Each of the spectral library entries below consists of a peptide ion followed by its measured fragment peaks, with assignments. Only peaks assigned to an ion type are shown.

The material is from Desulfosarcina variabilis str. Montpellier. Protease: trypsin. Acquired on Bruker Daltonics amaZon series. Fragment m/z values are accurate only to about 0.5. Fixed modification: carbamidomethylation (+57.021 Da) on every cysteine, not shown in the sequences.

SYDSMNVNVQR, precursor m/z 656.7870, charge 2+
303.09 125 y2
402.23 115 y3
516.42 715 y4
531.79 389 y9^2
566.19 87 b5-18
584.23 106 b5
615.36 185 y5
647.96 999 prec-18^2
681.14 173 b6-17
698.41 80 b6
729.38 160 y6
779.24 164 b7-18
797.35 294 b7
947.49 68 y8
993.47 76 b9-17
1010.52 81 b9
1062.59 219 y9
1063.57 66 y9 13C
1138.69 114 b10
ID confidence: almost certain, 99%